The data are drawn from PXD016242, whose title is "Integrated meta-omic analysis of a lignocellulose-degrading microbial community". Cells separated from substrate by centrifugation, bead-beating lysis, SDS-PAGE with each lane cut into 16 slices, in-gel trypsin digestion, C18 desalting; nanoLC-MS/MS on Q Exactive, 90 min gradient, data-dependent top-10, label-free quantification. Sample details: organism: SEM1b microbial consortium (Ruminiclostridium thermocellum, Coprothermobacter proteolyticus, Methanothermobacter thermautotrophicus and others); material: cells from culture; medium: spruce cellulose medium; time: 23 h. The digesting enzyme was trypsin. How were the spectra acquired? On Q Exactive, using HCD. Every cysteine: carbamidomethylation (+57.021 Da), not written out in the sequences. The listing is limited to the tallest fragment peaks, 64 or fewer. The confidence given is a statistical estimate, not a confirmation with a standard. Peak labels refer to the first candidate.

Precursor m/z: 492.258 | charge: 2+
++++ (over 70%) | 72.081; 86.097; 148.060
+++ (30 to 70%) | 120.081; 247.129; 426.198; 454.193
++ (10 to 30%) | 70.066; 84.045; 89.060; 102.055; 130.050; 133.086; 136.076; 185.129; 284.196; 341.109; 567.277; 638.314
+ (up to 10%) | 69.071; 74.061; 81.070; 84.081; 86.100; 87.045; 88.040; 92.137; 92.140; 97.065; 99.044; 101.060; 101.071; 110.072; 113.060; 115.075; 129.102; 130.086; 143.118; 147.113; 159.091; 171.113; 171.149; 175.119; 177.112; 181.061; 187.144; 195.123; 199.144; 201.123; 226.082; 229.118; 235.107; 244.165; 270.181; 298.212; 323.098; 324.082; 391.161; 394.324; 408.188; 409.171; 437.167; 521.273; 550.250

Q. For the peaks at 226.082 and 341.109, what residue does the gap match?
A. The gap amounts to 115.027; the matching residue is aspartate (D) at residue mass 115.027.

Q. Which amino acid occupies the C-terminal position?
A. It is glutamate (E).

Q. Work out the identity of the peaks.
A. 148.060 is y(1) +E | 247.129 is y(2) +V | 226.082 is b(2) +[Gln->pyro-Glu]-QN | 341.109 is b(3) +D | 454.193 is b(4) +I | 567.277 is b(5) +L | 638.314 is b(6) +A | 130.050 is y(1)-H2O | 229.118 is y(2)-H2O | 323.098 is b(3)-H2O | 324.082 is b(3)-NH3 | 437.167 is b(4)-NH3 | 550.250 is b(5)-NH3 | 84.045 is a(1) | 426.198 is a(4) | 143.118 is int. AV-CO | 171.113 is int. AV | 171.149 is int. VV-CO | 185.129 is int. LA | 199.144 is int. VV | 270.181 is int. AVV | 284.196 is int. LAV | 298.212 is int. ILA | 72.081 is imm V | 86.097 is imm L/I | 88.040 is imm D | 101.071 is imm Q | 102.055 is imm E

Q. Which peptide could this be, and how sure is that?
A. [Gln->pyro-Glu]-QNDILAVVE 0.99